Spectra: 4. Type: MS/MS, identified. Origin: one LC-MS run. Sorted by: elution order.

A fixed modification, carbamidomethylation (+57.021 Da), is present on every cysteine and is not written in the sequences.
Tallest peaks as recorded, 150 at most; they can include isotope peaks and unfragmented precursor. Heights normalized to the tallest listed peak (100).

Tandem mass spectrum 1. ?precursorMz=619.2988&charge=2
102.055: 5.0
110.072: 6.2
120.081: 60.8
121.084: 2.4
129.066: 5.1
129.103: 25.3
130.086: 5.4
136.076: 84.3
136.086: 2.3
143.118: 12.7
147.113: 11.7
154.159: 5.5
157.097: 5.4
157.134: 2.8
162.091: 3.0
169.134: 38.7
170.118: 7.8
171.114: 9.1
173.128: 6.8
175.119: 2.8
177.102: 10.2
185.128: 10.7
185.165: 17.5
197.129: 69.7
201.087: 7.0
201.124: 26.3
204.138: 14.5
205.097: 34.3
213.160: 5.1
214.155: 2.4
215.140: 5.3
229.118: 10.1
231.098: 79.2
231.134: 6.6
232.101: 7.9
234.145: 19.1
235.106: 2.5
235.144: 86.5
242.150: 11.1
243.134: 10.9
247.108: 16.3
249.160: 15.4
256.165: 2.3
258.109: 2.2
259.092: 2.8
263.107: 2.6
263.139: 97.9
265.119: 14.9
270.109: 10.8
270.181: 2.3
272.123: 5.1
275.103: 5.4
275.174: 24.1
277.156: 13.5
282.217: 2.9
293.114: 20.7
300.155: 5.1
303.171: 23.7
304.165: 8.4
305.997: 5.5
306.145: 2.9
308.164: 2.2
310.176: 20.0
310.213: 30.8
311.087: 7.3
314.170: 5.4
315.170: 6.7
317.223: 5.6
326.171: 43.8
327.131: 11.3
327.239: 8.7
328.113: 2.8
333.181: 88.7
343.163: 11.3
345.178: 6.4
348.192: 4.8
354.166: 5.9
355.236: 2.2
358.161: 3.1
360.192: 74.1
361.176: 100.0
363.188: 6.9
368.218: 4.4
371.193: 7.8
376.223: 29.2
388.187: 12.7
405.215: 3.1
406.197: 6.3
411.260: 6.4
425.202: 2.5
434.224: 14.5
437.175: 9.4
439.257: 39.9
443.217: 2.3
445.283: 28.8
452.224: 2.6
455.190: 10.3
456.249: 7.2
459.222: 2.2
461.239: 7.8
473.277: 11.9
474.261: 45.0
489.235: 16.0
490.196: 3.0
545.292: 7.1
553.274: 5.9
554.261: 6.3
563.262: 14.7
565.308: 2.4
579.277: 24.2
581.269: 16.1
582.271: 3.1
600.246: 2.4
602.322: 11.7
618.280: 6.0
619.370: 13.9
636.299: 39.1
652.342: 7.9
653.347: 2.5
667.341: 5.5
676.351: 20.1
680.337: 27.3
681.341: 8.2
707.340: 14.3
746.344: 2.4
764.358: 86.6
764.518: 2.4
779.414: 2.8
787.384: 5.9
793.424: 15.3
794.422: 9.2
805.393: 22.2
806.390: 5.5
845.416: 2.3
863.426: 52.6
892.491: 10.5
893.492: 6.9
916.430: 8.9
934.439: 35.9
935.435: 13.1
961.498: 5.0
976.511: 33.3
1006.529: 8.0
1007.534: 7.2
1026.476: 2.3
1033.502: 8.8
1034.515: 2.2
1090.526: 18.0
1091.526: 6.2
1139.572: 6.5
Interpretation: FGVEEIEAESK (prob. 0.90)
Bonds covered: 10 of 10
From protein: Protein GrpE (grpE, Q182F1)
Location: 149-159
Neutral mass: 1236.583 Da
Matched peaks:
102.055 imm E
120.081 imm F
121.084 imm F iso1
129.103 y1-H2O+
130.086 y1-NH3+
147.113 y1+
177.102 a2+
205.097 b2+
234.145 y2+
304.165 b3+
345.178 y3-H2O+
363.188 y3+
434.224 y4+
563.262 y5+
676.351 y6+
787.384 y7-H2O+
805.393 y7+
806.390 y7+ iso1
916.430 y8-H2O+
934.439 y8+
935.435 y8+ iso1
1033.502 y9+
1090.526 y10+
1091.526 y10+ iso1
Likely also present: VYLVGAGPGDYK (2+), giving b2+ 263.139, y2+ 310.176, b3+ 376.223, y3+ 425.202, y5+ 579.277, y6+ 636.299, y7+ 707.340, y8+ 764.358, y9+ 863.426, y10+ 976.511, y11+ 1139.572

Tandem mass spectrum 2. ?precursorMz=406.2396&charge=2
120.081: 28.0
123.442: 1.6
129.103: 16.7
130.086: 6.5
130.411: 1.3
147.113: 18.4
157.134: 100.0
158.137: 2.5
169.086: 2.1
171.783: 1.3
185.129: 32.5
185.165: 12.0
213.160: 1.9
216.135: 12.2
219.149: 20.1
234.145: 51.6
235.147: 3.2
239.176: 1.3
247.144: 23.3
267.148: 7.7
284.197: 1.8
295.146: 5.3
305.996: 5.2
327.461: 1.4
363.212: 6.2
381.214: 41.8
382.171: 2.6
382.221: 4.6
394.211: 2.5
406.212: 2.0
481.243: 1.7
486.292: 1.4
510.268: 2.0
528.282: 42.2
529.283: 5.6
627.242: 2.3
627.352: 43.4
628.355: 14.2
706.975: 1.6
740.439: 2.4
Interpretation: ALVFFSK (prob. 0.99)
Bonds covered: 6 of 6
From protein: Phosphate butyryltransferase (ptb, Q18CK4)
Location: 254-260
Neutral mass: 810.465 Da
Matched peaks:
120.081 imm F
129.103 y1-H2O+
130.086 y1-NH3+
147.113 y1+
157.134 a2+
158.137 a2+ iso1
185.129 b2+
185.165 internal LV-CO
213.160 internal LV
216.135 y2-H2O+
219.149 internal VF-CO
234.145 y2+
235.147 y2+ iso1
247.144 internal VF
267.148 internal FF-CO
284.197 b3+
295.146 internal FF
381.214 y3+
382.221 y3+ iso1
394.211 internal VFF
481.243 internal VFFS
510.268 y4-H2O+
528.282 y4+
529.283 y4+ iso1
627.352 y5+
628.355 y5+ iso1
740.439 y6+

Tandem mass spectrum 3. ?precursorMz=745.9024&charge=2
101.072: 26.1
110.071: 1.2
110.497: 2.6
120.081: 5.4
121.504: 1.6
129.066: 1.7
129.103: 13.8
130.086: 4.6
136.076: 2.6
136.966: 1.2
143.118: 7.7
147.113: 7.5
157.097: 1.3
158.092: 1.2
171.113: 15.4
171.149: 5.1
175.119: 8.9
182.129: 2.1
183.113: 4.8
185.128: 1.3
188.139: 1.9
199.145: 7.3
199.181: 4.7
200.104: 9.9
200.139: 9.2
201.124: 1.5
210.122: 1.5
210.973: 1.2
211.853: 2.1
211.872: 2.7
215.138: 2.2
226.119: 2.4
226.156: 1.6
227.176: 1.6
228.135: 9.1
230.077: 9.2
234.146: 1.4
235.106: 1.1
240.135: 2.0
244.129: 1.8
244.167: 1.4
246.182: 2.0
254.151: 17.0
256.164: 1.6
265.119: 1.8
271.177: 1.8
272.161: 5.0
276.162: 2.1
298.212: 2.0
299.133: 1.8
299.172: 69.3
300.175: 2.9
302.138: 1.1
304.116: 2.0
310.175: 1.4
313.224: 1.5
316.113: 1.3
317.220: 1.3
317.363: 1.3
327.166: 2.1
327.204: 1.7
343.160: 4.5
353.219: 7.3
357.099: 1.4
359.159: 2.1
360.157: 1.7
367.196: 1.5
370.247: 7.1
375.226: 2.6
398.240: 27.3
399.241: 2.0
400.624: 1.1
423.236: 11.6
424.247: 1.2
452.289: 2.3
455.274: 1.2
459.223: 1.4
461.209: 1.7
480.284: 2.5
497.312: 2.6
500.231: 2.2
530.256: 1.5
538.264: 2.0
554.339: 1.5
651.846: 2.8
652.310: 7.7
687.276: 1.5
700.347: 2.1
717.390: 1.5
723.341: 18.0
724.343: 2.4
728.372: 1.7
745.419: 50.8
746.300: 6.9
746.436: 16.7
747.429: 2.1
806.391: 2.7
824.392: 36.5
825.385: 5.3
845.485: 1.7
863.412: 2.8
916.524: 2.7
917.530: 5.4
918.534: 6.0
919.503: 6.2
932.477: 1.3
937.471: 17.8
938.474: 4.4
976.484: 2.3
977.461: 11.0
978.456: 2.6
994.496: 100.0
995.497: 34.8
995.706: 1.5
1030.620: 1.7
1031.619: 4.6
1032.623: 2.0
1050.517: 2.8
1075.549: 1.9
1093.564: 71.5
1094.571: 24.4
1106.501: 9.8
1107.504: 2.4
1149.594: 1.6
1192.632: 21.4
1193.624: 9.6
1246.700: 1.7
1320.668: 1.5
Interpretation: VAQVVGLTANDFTR (prob. 0.99)
Bonds covered: 12 of 13
From protein: Nuclease SbcCD subunit C (sbcC, Q18AP3)
Location: 131-144
Neutral mass: 1489.790 Da
Matched peaks:
101.072 imm Q
120.081 imm F
129.103 internal VG-CO
143.118 a2+
157.097 internal VG
158.092 y1-NH3+
171.113 b2+
171.149 internal VV-CO
175.119 y1+
199.145 internal VV
200.104 internal AQ
200.139 internal QV-CO
215.138 internal LT
228.135 internal QV
230.077 internal ND
254.151 internal GLT-H2O
256.164 internal VVG
271.177 a3+
272.161 internal GLT
276.162 y2+
299.172 b3+
300.175 b3+ iso1
327.204 internal QVV
370.247 a4+
398.240 b4+
399.241 b4+ iso1
423.236 y3+
480.284 b5-NH3+
497.312 b5+
538.264 y4+
554.339 b6+
651.846 y12-H2O++
652.310 y5+
723.341 y6+
724.343 y6+ iso1
806.391 y7-H2O+
824.392 y7+
937.471 y8+
938.474 y8+ iso1
976.484 y9-H2O+
977.461 y9-NH3+
978.456 y9-NH3+ iso1
994.496 y9+
995.497 y9+ iso1
1075.549 y10-H2O+
1093.564 y10+
1094.571 y10+ iso1
1192.632 y11+

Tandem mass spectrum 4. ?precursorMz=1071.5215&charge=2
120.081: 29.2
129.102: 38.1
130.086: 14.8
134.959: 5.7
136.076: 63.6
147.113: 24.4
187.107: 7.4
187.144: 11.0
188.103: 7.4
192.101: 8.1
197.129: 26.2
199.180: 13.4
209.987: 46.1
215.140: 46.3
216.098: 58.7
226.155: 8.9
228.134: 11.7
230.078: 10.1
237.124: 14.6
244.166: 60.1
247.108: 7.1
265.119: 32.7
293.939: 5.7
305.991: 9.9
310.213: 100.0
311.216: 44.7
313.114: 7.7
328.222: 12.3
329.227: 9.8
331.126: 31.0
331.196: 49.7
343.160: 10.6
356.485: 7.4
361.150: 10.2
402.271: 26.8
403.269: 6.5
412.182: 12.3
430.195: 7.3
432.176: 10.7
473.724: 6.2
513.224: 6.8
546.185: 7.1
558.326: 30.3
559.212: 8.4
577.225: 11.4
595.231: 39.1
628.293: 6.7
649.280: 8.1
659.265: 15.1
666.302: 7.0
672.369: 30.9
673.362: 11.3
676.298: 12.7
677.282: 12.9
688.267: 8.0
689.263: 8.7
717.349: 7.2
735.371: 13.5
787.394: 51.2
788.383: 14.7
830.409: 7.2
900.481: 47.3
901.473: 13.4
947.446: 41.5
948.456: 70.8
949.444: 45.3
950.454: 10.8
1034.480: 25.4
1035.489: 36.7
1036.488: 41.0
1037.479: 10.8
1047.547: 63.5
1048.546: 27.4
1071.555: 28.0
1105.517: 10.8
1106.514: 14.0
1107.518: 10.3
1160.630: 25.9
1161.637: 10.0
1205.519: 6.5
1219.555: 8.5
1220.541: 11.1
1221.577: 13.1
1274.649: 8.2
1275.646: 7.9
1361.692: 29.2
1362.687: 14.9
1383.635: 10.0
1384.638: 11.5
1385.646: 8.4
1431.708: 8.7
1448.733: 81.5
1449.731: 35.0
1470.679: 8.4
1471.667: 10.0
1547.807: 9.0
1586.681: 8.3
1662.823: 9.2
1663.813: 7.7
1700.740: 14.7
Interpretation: YTNTDVSSNLFIDNNLSPK (prob. 0.99)
Bonds covered: 14 of 18
From protein: Membrane protein (CD630_23460, Q185M0)
Location: 81-99
Neutral mass: 2141.028 Da
Matched peaks:
120.081 imm F
129.102 y1-H2O+
130.086 y1-NH3+
136.076 imm Y
147.113 y1+
187.107 internal VS
188.103 internal TN-CO
216.098 internal TN
226.155 y2-H2O+
228.134 internal NL
230.078 internal DN
237.124 a2+
244.166 y2+
247.108 b2-H2O+
265.119 b2+
313.114 internal NTD-H2O
331.126 internal NTD
331.196 y3+
343.160 internal IDN
361.150 b3-H2O+
430.195 internal NTDV
558.326 y5+
577.225 b5-H2O+
595.231 b5+
672.369 y6+
676.298 b6-H2O+
677.282 b6-NH3+
787.394 y7+
900.481 y8+
1047.547 y9+
1048.546 y9+ iso1
1160.630 y10+
1161.637 y10+ iso1
1361.692 y12+
1362.687 y12+ iso1
1431.708 y13-NH3+
1448.733 y13+
1449.731 y13+ iso1
1470.679 b13+
1547.807 y14+
1662.823 y15+
1663.813 y15+ iso1

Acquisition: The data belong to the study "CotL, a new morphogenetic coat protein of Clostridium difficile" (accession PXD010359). Species of origin: Clostridioides difficile 630. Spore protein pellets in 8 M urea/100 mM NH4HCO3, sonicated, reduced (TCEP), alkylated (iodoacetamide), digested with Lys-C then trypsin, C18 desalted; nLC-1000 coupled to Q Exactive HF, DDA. Peptides were generated by digestion with trypsin. Peptides were fragmented with HCD and the spectra were recorded on Q Exactive HF.